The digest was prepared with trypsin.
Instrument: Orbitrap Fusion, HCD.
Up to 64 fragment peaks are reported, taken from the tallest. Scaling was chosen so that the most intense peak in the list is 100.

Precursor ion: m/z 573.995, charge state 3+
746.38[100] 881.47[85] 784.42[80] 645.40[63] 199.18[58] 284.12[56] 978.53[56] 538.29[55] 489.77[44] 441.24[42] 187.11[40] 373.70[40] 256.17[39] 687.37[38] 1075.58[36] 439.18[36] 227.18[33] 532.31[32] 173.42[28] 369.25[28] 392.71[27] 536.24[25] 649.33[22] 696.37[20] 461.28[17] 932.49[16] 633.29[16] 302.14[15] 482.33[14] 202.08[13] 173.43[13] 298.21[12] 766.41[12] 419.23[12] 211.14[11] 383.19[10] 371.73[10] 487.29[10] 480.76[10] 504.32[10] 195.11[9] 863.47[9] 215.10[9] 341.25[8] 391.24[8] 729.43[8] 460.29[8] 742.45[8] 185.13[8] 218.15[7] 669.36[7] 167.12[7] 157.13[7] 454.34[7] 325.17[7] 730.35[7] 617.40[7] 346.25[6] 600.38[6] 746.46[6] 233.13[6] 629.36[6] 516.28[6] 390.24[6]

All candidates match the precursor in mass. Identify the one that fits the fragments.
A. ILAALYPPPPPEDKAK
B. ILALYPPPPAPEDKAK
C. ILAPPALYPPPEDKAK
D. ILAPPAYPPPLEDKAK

ILAALYPPPPPEDKAK, listed as A.

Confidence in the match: secure
Fragment matches: 157.13 (LA-28 internal) | 167.12 (PP-28 internal) | 185.13 (LA internal) | 195.11 (PP internal) | 199.18 (a2) | 218.15 (y2) | 227.18 (b2) | 256.17 (LAA internal) | 298.21 (b3) | 341.25 (a4) | 346.25 (y3) | 369.25 (b4) | 392.71 (y7(2+)) | 419.23 (AALY internal) | 439.18 (PPED internal) | 441.24 (y8(2+)) | 454.34 (a5) | 461.28 (y4) | 480.76 (y9-18(2+)) | 482.33 (b5) | 489.77 (y9(2+)) | 536.24 (PPPED internal) | 538.29 (y10(2+)) | 617.40 (a6) | 633.29 (PPPPED internal) | 645.40 (b6) | 669.36 (y6-18) | 687.37 (y6) | 742.45 (b7) | 766.41 (y7-18) | 784.42 (y7) | 863.47 (y8-18) | 881.47 (y8) | 978.53 (y9) | 1075.58 (y10)
Probably mixed in: DVSVPPETFR [z=2] - 215.10 (b2) | 302.14 (b3) | 649.33 (y5) | 746.38 (y6) | 932.49 (y8)